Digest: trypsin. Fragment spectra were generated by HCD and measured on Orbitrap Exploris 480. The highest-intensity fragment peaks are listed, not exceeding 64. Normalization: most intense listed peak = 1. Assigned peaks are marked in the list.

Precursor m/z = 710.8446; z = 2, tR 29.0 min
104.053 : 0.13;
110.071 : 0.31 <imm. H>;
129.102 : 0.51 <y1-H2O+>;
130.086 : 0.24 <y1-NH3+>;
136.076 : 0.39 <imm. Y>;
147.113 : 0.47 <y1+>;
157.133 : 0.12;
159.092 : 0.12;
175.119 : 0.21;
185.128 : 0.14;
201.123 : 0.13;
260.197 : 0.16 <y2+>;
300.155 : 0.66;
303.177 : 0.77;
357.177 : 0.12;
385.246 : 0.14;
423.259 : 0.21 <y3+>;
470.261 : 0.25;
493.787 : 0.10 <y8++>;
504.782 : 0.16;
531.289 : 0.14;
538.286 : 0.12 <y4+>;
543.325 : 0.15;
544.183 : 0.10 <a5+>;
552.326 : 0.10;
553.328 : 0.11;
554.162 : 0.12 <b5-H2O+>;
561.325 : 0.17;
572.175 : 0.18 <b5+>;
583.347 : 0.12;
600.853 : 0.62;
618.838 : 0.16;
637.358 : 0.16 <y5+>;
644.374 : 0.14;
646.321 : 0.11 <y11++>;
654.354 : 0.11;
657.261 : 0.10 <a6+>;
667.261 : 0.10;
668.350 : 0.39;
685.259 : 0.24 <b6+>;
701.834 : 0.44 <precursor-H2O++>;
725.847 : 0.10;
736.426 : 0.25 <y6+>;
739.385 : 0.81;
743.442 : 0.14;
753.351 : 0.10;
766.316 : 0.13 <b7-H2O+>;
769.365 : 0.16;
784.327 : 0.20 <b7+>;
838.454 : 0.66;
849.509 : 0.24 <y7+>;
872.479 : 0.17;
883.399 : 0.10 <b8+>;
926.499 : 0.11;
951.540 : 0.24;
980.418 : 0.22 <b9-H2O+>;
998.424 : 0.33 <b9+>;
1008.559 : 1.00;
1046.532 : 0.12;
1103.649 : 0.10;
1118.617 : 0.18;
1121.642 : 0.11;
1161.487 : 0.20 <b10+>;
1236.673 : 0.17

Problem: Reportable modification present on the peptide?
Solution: Negative.

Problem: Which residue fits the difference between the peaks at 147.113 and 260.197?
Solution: Gap 113.084: leucine or isoleucine (L/I), residue mass 113.084.

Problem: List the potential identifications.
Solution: ESDCHLVVDYLK
Confidence: 0.99
Likely also present: LADIGLVAHLDQR [z=2] - y1+ 175.119, b2+ 185.128, b3+ 300.155, y2+ 303.177, b5+ 470.261, y4+ 531.289, b6+ 583.347, y5+ 668.350, y6+ 739.385, y7+ 838.454, y8+ 951.540, y9+ 1008.559, b11+ 1118.617, y10+ 1121.642, y11+ 1236.673